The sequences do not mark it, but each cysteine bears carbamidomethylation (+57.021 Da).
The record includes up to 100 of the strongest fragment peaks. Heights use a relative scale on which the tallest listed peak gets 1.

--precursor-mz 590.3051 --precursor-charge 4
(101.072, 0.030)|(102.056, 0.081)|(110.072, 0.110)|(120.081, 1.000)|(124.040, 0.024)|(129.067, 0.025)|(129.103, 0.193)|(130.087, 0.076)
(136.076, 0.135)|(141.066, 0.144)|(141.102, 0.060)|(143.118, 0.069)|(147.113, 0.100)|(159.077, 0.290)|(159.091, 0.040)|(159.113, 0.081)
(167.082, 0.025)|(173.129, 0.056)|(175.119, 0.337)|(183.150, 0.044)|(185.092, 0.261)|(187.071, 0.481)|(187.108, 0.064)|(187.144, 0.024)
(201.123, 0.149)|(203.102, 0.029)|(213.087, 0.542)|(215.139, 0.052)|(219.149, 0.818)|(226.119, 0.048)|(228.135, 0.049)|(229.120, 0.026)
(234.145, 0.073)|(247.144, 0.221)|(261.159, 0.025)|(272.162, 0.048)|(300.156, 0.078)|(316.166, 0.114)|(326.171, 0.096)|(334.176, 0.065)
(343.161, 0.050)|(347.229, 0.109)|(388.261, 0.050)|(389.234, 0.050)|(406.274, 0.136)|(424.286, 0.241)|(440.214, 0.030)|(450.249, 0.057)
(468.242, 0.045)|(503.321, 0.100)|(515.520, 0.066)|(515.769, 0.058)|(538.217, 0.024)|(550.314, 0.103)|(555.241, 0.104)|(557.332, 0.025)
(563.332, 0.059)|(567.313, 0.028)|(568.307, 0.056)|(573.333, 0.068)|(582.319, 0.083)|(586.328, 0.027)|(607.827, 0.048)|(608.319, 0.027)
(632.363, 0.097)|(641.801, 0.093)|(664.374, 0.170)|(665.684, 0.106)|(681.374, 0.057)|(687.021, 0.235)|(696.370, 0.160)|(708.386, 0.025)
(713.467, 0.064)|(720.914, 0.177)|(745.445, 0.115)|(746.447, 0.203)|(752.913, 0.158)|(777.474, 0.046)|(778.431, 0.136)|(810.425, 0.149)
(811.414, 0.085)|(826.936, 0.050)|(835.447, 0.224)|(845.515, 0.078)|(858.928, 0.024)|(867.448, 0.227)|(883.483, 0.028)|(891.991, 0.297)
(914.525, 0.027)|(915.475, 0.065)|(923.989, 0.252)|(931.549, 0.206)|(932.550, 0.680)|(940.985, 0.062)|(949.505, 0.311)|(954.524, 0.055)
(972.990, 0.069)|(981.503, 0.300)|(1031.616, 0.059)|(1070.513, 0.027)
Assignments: 175.119 -> y1+ | 450.249 -> y3+ | 563.332 -> y4+ | 389.234 -> y6++ | 582.319 -> y9++ | 696.370 -> y11++ | 752.913 -> y12++ | 810.425 -> y13++ | 867.448 -> y14++ | 923.989 -> y15++ | 981.503 -> y16++ | 687.021 -> y17+++ | 515.520 -> y17++++ | 187.071 -> b2+ | 300.156 -> b3+ | 713.467 -> y6-CH4SO+ | 550.314 -> y9-CH4SO++ | 664.374 -> y11-CH4SO++ | 720.914 -> y12-CH4SO++ | 778.431 -> y13-CH4SO++ | 835.447 -> y14-CH4SO++ | 858.928 -> y14-NH3++ | 891.991 -> y15-CH4SO++ | 915.475 -> y15-NH3++ | 949.505 -> y16-CH4SO++ | 972.990 -> y16-NH3++ | 159.077 -> a2+ | 272.162 -> a3+ | 326.171 -> IPD internal | 343.161 -> DLN internal | 440.214 -> PDLN internal | 555.241 -> PDLND internal | 102.056 -> immonium E | 515.769 -> y17++++ M+1
Putative IDs:
  GEIPDLNDILDRDDLTIM[+15.9949]KR (99%)
Mods: oxidation on M18
Protein's organism: Homo sapiens

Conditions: Organism of origin: Homo sapiens. Digestion of the proteins employed trypsin. Ions fragmented via HCD.